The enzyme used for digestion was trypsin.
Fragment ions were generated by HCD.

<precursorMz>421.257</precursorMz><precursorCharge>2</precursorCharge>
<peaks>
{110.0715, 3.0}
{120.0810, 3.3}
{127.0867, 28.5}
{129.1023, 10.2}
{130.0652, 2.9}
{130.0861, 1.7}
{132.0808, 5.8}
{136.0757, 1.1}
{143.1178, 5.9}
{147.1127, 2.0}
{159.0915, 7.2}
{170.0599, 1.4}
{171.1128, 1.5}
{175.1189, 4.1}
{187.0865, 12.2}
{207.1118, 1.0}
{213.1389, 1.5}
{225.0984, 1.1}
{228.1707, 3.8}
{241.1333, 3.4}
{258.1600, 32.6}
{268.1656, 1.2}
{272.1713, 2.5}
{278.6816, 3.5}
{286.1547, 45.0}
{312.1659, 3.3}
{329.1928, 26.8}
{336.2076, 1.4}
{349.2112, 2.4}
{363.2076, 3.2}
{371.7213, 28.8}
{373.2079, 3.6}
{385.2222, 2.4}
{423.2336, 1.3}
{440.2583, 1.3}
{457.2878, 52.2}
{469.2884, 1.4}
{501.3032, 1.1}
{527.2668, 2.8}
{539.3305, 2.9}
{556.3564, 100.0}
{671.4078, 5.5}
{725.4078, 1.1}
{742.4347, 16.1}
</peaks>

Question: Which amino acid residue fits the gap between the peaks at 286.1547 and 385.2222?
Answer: Measured gap 99.0675 versus residue mass 99.0684: a match to valine (V).

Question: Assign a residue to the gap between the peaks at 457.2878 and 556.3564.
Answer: The spacing comes out at 99.0686. That corresponds to valine (V), residue mass 99.0684.

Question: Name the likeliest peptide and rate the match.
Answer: VWVKGPR
Match probability: 99%

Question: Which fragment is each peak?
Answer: 175.1189 y(1), 272.1713 y(2), 329.1928 y(3), 457.2878 y(4), 556.3564 y(5), 278.6816 y(5)^2+, 742.4347 y(6), 371.7213 y(6)^2+, 286.1547 b(2), 385.2222 b(3), 312.1659 y(3)-NH3, 440.2583 y(4)-NH3, 539.3305 y(5)-NH3, 725.4078 y(6)-NH3, 363.2076 y(6)-NH3^2+, 258.1600 a(2), 228.1707 internal-VK, 159.0915 imm(W)